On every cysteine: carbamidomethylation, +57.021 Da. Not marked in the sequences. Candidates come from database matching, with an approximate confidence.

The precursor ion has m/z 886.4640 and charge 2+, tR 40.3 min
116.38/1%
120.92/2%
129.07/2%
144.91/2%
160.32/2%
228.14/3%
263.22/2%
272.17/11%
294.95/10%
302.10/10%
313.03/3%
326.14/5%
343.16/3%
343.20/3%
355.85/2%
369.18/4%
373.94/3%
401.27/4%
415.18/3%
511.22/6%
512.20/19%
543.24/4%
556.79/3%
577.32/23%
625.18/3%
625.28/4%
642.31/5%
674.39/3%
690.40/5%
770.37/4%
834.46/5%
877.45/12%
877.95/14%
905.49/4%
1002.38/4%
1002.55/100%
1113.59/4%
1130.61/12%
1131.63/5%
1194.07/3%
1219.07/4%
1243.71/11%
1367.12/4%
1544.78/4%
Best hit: QVDADLQPAGSLPHAPR
Posterior probability: 0.99
Precursor mass error: +6.9 ppm
Share of listed intensity explained: 80%
Protein's organism: Homo sapiens
Measured neutral mass: 1770.913 Da
Residues whose order the peaks leave open: Q1-V2, A4-D5, G10-S11, P13-H14, P16-R17
Fragment annotation: 129.07 = internal AG, 228.14 = b2, 272.17 = y2, 302.10 = internal DAD, 326.14 = b3-NH3, 343.16 = b3, 343.20 = y3, 511.22 = b5-H2O, 512.20 = b5-NH3, 556.79 = y11-H2O++, 577.32 = y5, 625.28 = b6-NH3, 642.31 = b6, 690.40 = y6, 770.37 = b7, 834.46 = y8, 877.45 = parent-H2O++, 877.95 = parent-NH3++, 905.49 = y9, 1002.55 = y10, 1113.59 = y11-NH3, 1130.61 = y11, 1243.71 = y12, 1544.78 = y15

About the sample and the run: Sampled organism(s): Homo sapiens. The digesting enzyme was trypsin. The peptide ions were fragmented by HCD.